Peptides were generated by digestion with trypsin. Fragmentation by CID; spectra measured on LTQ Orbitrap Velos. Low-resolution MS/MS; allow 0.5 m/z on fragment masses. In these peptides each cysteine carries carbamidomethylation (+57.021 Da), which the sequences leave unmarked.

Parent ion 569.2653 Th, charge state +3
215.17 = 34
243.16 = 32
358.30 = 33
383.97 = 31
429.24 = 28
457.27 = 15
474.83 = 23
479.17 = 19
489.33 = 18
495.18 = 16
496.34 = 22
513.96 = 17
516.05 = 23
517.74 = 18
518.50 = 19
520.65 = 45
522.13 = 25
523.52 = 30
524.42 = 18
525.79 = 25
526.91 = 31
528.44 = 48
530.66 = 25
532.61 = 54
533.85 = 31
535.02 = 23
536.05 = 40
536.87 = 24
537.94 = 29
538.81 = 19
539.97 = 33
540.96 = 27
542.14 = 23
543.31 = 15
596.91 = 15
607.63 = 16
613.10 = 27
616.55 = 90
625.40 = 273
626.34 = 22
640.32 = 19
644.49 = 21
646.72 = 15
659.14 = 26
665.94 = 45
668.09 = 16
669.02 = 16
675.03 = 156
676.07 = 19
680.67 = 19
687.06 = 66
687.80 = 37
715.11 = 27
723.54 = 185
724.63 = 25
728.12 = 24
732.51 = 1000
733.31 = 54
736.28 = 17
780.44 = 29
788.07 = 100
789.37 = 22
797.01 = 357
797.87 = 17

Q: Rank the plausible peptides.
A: IEDVGEDEDADKKDK
Confidence in the match: 0.99

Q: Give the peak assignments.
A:
* 732.51 = y13++
* 797.01 = y14++
* 625.40 = y11++
* 675.03 = y12++
* 788.07 = y14-H2O++
* 215.17 = a2
* 358.30 = b3
* 243.16 = b2
* 780.44 = b14++
* 474.83 = y8++

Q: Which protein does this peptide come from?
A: Heat shock protein 83 (Hsp83, P02828), residues 243 to 257.